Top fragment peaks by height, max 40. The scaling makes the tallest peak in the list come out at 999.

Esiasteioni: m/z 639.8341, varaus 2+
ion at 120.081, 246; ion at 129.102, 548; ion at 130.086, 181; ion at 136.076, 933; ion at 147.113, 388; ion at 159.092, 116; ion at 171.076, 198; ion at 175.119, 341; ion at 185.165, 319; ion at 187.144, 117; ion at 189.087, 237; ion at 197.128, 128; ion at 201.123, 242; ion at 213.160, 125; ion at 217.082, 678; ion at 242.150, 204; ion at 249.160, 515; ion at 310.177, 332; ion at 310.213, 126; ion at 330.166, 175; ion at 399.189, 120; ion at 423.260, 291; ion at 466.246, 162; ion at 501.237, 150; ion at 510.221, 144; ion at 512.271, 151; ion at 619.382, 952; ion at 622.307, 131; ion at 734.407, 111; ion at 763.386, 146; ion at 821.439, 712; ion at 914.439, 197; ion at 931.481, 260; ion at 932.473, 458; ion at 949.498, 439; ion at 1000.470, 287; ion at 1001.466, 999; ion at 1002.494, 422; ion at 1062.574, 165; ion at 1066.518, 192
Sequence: TDIQSDPVLYK
Probability: 99%
Chemical formula: C57H91N13O20
Calculated mass: 1277.6503 Da
Precursor mass error: +2.6 ppm
Cleavages seen: 8 of 10
Measured neutral mass: 1277.654 Da
Order not fixed by the main ion series: T1-D2, P7-V8
Labelled peaks: 147.11 is y1, 310.18 is y2, 423.26 is y3, 619.38 is y5, 734.41 is y6, 821.44 is y7, 949.50 is y8, 1062.57 is y9, 217.08 is b2, 330.17 is b3, 129.10 is y1-H2O, 130.09 is y1-NH3, 931.48 is y8-H2O, 932.47 is y8-NH3, 466.25 is y8-H2O^2+, 189.09 is a2, 185.17 is internal-VL-CO, 197.13 is internal-PV, 213.16 is internal-VL, 242.15 is internal-IQ, 310.21 is internal-PVL, 399.19 is internal-SDPV, 136.08 is Y immonium

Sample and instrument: Conditions of this sample: organism: Meandrina meandrites; material: coral nubbin (tissue with skeleton). Cleavage enzyme: trypsin. What were the spectra measured on? Orbitrap Fusion Lumos.